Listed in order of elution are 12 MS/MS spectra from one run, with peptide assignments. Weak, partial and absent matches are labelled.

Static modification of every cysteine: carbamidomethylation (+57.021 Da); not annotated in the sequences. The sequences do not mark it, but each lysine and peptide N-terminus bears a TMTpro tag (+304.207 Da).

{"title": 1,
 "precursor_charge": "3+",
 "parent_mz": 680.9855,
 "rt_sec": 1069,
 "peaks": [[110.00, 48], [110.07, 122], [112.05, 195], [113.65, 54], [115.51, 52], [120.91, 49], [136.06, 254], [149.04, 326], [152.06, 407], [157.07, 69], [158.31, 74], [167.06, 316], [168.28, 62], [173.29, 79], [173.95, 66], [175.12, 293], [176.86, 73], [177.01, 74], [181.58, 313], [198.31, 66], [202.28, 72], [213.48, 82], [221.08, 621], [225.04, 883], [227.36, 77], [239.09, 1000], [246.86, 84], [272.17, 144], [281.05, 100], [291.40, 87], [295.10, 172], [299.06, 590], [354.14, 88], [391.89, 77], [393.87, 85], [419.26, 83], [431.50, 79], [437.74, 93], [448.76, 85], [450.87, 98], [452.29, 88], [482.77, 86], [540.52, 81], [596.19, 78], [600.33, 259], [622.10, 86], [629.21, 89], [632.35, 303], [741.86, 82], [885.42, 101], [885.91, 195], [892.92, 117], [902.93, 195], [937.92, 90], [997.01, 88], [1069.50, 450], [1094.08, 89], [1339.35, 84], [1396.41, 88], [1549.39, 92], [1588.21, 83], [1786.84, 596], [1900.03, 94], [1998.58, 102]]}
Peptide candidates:
1. QTDRS[Phospho]PSHQATTGDR (prob. 80%)
2. QT[Phospho]DRSPSHQATTGDR (prob. 10%)
These differ only in where the modification sits.
Peak identities, assuming the first: 1069.50 -> b6 | 175.12 -> y1 | 110.07 -> immonium H | 885.42 -> y8 | 437.74 -> b5-98^2

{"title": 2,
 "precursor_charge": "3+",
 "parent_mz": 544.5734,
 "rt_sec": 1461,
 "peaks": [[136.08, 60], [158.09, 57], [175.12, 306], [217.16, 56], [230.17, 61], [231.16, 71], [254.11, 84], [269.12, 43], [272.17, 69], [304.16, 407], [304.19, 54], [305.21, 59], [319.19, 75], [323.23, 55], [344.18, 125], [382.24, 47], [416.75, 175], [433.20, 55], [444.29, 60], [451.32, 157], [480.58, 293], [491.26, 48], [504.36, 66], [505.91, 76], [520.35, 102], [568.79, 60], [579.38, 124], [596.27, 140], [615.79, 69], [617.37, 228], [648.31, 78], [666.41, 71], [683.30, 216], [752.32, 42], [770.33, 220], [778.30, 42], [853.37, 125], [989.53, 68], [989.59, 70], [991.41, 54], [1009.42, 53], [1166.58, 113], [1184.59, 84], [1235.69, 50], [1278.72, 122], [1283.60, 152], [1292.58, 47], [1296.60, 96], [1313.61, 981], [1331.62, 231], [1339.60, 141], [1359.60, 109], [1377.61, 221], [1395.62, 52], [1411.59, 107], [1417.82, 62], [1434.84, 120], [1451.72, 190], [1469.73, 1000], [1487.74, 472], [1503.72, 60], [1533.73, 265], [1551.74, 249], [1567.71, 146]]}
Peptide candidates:
1. RSS[Phospho]M[Oxidation]SSYEER (prob. 50%)
2. RS[Phospho]SM[Oxidation]SSYEER (prob. 40%)
These differ only in where the modification sits.
Peak identities, assuming the first: 304.16 -> y2 | 175.12 -> y1 | 617.37 -> b3-98 | 770.33 -> y6 | 683.30 -> y5 | 596.27 -> y4 | 853.37 -> y7-64 | 520.35 -> a2 | 231.16 -> b1^2 | 615.79 -> b8-98^2 | 136.08 -> immonium Y | 305.21 -> whole tag | 158.09 -> y1-17 | 433.20 -> y3 | 752.32 -> y6-18

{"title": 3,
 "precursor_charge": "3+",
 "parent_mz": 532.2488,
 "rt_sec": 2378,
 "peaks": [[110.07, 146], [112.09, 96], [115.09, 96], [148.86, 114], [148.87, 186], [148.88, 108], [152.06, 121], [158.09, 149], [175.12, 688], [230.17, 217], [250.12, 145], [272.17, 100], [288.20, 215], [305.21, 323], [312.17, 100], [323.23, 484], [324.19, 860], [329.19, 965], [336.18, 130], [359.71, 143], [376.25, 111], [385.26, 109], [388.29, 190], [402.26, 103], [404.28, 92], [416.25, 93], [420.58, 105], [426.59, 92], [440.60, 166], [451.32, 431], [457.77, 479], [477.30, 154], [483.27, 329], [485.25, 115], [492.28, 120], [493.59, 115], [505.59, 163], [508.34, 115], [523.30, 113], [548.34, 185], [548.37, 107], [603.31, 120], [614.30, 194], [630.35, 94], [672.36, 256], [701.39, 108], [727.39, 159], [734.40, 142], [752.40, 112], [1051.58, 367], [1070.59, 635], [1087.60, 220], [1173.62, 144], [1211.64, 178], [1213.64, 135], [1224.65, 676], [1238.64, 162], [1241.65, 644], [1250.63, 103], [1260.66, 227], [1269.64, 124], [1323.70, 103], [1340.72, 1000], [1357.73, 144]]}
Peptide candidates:
1. RADALT[Phospho]SS[Phospho]PGR (prob. 85%)
2. RADALT[Phospho]S[Phospho]SPGR (prob. 15%)
These differ only in where the modification sits.
Peak identities, assuming the first: 329.19 -> y3 | 324.19 -> b3^2 | 175.12 -> y1 | 457.77 -> b6-98^2 | 305.21 -> whole tag | 158.09 -> y1-17 | 359.71 -> b4^2 | 485.25 -> y5-98 | 701.39 -> b4-17 | 312.17 -> y3-17 | 112.09 -> immonium R-17 | 630.35 -> b3-17 | 416.25 -> b5^2

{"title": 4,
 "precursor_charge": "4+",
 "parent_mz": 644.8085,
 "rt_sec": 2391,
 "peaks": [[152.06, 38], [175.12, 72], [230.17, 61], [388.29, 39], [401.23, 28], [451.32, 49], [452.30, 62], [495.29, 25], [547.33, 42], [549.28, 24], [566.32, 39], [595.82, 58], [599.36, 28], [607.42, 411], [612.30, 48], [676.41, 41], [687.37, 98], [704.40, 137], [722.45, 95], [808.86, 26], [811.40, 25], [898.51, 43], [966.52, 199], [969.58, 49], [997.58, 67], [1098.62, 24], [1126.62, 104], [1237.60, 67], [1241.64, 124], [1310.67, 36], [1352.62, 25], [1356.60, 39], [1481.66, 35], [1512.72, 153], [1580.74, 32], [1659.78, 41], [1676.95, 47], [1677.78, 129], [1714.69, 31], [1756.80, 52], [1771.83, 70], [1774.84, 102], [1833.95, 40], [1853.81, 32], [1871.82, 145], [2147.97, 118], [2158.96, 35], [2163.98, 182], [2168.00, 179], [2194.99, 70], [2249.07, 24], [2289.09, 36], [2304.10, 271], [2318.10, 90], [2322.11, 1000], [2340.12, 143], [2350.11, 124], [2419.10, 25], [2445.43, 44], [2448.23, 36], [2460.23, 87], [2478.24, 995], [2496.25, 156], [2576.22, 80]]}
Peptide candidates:
1. RENPPVEDS[Phospho]SDEDDKR (prob. 50%)
2. RENPPVEDSS[Phospho]DEDDKR (prob. 45%)
These differ only in where the modification sits.
Peak identities, assuming the first: 607.42 -> y2 | 966.52 -> y5 | 1512.72 -> b11-98 | 1871.82 -> b14-98 | 704.40 -> b3 | 1677.78 -> y12-98 | 1241.64 -> b8 | 1126.62 -> b7 | 1774.84 -> y13-98 | 687.37 -> b3-17 | 722.45 -> y3 | 2576.22 -> prec | 175.12 -> y1 | 1237.60 -> y8-98 | 997.58 -> b6 | 1756.80 -> b13-98 | 969.58 -> a6 | 898.51 -> b5 | 676.41 -> a3 | 1310.67 -> b9-98 | 1481.66 -> y10-98 | 1580.74 -> y11-98 | 401.23 -> b4^2 | 1352.62 -> y9-98 | 1098.62 -> a7

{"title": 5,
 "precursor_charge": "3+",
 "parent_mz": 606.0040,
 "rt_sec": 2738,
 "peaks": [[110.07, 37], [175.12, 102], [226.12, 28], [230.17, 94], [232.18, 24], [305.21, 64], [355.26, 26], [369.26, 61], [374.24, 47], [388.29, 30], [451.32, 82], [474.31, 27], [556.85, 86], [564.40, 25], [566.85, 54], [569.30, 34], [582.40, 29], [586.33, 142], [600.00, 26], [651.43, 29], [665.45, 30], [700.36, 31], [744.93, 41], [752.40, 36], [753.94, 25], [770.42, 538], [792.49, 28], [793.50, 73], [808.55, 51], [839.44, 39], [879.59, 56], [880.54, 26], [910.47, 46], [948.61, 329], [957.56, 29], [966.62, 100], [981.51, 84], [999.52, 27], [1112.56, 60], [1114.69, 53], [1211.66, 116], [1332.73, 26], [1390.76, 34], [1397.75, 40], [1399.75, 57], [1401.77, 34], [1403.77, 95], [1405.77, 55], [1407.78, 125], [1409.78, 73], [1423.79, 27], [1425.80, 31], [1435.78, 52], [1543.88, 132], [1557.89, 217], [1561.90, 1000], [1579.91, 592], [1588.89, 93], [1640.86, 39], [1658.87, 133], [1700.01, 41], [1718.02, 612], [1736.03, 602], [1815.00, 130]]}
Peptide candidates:
1. KAAS[Phospho]PSPQSVR (prob. 90%)
2. KAASPS[Phospho]PQSVR (prob. 5%)
These differ only in where the modification sits.
Peak identities, assuming the first: 770.42 -> y7 | 948.61 -> b4-98 | 586.33 -> y5 | 175.12 -> y1 | 981.51 -> y10-98 | 305.21 -> whole tag | 369.26 -> b1^2 | 879.59 -> b3 | 566.85 -> b6-98^2 | 808.55 -> b2 | 910.47 -> y9-98 | 839.44 -> y8-98 | 752.40 -> y7-18 | 569.30 -> y5-17 | 600.00 -> prec-18^3

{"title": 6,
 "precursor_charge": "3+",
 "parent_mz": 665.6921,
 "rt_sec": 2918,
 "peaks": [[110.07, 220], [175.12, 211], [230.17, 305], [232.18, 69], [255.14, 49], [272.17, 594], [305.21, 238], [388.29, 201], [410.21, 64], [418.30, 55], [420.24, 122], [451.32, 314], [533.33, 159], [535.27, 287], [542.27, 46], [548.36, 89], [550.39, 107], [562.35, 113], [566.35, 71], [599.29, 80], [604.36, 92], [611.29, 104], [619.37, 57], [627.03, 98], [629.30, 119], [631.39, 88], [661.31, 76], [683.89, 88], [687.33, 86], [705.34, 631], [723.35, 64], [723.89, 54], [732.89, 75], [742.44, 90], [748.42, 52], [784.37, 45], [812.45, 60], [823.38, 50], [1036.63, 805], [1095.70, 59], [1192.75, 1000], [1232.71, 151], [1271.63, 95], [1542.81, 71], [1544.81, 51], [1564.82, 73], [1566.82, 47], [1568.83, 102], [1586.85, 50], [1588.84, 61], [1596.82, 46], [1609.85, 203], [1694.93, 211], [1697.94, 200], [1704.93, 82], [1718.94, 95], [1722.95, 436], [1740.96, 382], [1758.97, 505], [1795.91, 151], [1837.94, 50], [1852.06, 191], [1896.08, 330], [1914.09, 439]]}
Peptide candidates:
1. DDTS[Phospho]PPKDK (prob. 98%)
Peak identities: 1192.75 -> y5 | 705.34 -> b4-98 | 451.32 -> y1 | 535.27 -> b2 | 305.21 -> whole tag | 420.24 -> b1 | 742.44 -> int(PPKD) | 548.36 -> y4^2 | 631.39 -> y6-98^2 | 566.35 -> y2 | 1095.70 -> y4 | 723.89 -> b8-98^2

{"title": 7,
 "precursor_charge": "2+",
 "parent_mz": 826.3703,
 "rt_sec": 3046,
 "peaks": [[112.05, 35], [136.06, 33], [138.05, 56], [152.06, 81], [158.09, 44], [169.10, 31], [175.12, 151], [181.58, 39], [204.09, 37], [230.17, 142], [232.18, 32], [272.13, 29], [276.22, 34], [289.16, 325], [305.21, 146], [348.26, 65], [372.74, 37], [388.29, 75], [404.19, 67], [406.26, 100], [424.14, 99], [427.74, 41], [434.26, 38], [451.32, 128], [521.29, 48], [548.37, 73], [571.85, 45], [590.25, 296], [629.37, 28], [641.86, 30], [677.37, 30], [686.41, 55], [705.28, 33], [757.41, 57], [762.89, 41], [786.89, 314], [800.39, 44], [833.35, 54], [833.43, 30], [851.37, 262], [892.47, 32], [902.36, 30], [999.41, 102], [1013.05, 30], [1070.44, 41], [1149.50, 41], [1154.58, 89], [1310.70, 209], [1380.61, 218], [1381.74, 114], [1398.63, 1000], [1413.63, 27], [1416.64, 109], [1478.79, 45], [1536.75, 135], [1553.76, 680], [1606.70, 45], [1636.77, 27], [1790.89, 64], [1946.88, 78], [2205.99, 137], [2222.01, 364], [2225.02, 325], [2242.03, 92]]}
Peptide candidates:
1. TLS[Phospho]DESVCSNR (prob. 85%)
Peak identities: 289.16 -> y2 | 851.37 -> y7 | 175.12 -> y1 | 305.21 -> whole tag | 406.26 -> b1 | 833.35 -> y7-18 | 158.09 -> y1-17 | 272.13 -> y2-17

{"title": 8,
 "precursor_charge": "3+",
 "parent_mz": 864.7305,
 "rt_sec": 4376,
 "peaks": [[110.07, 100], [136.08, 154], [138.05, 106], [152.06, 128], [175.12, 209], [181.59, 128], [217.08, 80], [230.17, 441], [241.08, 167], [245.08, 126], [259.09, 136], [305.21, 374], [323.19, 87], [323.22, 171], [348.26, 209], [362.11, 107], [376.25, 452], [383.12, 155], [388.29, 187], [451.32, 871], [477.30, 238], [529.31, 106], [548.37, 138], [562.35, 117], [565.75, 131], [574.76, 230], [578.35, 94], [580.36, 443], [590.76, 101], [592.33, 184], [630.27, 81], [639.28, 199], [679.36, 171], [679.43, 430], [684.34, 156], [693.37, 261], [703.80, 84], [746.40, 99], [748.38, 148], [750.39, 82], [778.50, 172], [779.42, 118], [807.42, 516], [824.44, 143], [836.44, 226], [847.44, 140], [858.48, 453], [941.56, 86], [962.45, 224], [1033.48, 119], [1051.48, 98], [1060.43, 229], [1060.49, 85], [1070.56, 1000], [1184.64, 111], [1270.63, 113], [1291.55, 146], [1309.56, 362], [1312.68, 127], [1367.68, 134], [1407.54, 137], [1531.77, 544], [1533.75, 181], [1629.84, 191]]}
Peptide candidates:
1. TADSS[Phospho]SSEDEEEYVVEK (prob. 55%)
2. TADSSS[Phospho]SEDEEEYVVEK (prob. 25%)
3. TADSSSS[Phospho]EDEEEYVVEK (prob. 15%)
These differ only in where the modification sits.
Peak identities, assuming the first: 451.32 -> y1 | 580.36 -> y2 | 679.43 -> y3 | 305.21 -> whole tag | 477.30 -> b2 | 592.33 -> b3 | 778.50 -> y4 | 679.36 -> b4 | 136.08 -> immonium Y | 748.38 -> b5-98 | 562.35 -> y2-18 | 1051.48 -> b8-98 | 941.56 -> y5

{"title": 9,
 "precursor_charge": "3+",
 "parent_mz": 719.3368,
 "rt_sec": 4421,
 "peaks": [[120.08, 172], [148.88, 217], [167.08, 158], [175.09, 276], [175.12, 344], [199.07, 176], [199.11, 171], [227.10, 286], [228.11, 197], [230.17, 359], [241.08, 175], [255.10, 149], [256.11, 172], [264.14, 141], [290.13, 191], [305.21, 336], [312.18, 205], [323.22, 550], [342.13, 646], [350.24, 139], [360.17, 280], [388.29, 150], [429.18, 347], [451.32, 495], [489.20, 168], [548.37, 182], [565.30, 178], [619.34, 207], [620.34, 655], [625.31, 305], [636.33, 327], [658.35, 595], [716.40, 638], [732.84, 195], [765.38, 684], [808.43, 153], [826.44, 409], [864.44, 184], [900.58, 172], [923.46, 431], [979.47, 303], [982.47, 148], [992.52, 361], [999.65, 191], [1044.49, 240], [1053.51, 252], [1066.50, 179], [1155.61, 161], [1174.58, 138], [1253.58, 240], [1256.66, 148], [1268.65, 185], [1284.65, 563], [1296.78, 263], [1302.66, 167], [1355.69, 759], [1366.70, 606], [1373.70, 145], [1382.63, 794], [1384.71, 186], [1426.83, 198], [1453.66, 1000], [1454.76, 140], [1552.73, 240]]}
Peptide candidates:
1. MEAEVDSPS[Phospho]PAPSLGER (prob. 98%)
Peak identities: 765.38 -> b4 | 658.35 -> y6 | 826.44 -> y8 | 992.52 -> y10-98 | 175.12 -> y1 | 305.21 -> whole tag | 636.33 -> b3 | 979.47 -> b6 | 864.44 -> b5 | 1066.50 -> b7 | 565.30 -> b2 | 808.43 -> y8-18

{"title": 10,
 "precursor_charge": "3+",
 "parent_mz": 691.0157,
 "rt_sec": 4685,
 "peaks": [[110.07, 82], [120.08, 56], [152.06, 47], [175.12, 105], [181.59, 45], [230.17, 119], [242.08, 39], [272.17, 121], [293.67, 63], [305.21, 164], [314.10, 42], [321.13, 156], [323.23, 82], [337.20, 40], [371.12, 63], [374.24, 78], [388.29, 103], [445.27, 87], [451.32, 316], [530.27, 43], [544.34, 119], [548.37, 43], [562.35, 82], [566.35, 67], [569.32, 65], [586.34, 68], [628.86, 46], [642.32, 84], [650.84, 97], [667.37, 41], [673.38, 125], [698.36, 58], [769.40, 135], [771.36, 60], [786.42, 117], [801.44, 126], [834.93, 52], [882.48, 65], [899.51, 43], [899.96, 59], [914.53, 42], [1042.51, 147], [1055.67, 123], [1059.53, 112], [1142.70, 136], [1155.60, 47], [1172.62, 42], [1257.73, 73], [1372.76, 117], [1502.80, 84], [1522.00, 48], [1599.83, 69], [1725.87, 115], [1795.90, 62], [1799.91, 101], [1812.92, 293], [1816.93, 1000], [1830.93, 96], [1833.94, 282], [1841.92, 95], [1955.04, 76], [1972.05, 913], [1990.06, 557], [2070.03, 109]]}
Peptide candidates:
1. S[Phospho]AVEQLCLAESARPR (prob. 99%)
Peak identities: 305.21 -> whole tag | 1042.51 -> y9-17 | 769.40 -> y7-17 | 801.44 -> b5-98 | 673.38 -> b4-98 | 272.17 -> y2 | 544.34 -> b3-98 | 786.42 -> y7 | 1059.53 -> y9 | 175.12 -> y1 | 650.84 -> y11^2 | 445.27 -> b2-98 | 642.32 -> b3 | 1599.83 -> y14 | 586.34 -> y5 | 569.32 -> y5-17 | 882.48 -> y8-17 | 293.67 -> y5^2 | 771.36 -> b4 | 698.36 -> y6-17 | 1155.60 -> y10-17 | 899.51 -> y8 | 530.27 -> y9^2 | 914.53 -> b6-98 | 1172.62 -> y10

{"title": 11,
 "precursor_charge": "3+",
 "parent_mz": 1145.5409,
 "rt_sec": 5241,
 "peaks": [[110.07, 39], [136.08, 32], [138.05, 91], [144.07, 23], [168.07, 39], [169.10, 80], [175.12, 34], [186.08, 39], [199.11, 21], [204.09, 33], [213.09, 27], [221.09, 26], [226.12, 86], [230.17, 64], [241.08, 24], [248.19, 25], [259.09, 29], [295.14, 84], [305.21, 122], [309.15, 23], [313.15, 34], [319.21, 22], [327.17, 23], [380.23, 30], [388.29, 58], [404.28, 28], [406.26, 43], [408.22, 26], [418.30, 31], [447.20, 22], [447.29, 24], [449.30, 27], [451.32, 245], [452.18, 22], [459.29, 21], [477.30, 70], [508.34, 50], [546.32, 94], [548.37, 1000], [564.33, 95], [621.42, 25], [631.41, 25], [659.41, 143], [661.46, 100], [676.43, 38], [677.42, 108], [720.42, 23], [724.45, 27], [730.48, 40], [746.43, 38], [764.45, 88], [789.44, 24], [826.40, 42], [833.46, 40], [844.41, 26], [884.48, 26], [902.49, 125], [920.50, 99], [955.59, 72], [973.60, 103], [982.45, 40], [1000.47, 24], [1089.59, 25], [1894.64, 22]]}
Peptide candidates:
1. TASISSS[Phospho]PSEGTPAVGSYGCT[Phospho]PQSLPK (prob. 15%)
2. TASISS[Phospho]SPSEGTPAVGSYGCT[Phospho]PQSLPK (prob. 10%)
3. TASISSS[Phospho]PSEGT[Phospho]PAVGSYGCTPQSLPK (prob. 10%)
4. TASISSS[Phospho]PSEGTPAVGSYGCTPQS[Phospho]LPK (prob. 10%)
These differ only in where the modification sits.
Peak identities, assuming the first: 548.37 -> y2 | 451.32 -> y1 | 659.41 -> b4-18 | 305.21 -> whole tag | 677.42 -> b4 | 973.60 -> y6 | 661.46 -> y3 | 920.50 -> b7-98 | 564.33 -> b3 | 546.32 -> b3-18 | 764.45 -> b5 | 226.12 -> int(PQ) | 295.14 -> int(PQS-18) | 169.10 -> int(PA) | 955.59 -> y6-18 | 477.30 -> b2 | 406.26 -> b1 | 833.46 -> b6-18 | 730.48 -> y4-18 | 746.43 -> b5-18 | 313.15 -> int(PQS) | 136.08 -> immonium Y | 449.30 -> a2 | 221.09 -> int(YG) | 1000.47 -> b7-18 | 327.17 -> int(GTPA) | 459.29 -> b2-18 | 199.11 -> int(TP)

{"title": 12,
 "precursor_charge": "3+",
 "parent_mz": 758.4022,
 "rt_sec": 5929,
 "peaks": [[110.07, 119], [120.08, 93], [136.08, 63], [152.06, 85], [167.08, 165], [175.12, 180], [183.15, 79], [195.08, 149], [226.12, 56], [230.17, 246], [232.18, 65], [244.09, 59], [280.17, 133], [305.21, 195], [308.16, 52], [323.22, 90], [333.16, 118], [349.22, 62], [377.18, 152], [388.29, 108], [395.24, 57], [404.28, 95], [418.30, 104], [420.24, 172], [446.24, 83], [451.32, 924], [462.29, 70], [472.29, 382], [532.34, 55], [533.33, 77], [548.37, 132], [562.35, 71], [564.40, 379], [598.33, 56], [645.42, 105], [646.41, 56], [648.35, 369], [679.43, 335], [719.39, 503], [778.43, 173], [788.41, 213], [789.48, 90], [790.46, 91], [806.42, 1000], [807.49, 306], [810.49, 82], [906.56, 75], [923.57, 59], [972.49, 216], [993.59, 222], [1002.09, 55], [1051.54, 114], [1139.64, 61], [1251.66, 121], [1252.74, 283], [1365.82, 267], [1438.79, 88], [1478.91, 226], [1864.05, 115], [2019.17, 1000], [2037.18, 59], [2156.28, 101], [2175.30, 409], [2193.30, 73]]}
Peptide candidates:
1. DIDASPS[Phospho]PLSVQDLK (prob. 98%)
Peak identities: 806.42 -> b5 | 451.32 -> y1 | 719.39 -> b4 | 564.40 -> y2 | 648.35 -> b3 | 679.43 -> y3 | 807.49 -> y4 | 993.59 -> y6 | 972.49 -> b7-98 | 788.41 -> b5-18 | 305.21 -> whole tag | 778.43 -> a5 | 420.24 -> b1 | 790.46 -> y4-17 | 789.48 -> y4-18 | 533.33 -> b2 | 906.56 -> y5 | 244.09 -> int(QD) | 395.24 -> y4-18^2

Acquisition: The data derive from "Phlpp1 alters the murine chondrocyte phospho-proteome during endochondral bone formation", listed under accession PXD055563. The sample analysed here came from Mus musculus. Experimental condition: material: chondrocytes; extract: phosphopeptide enriched (Fe-NTA); fraction: 05. Proteolysis was carried out with trypsin. What were the spectra measured on? Orbitrap Fusion Lumos.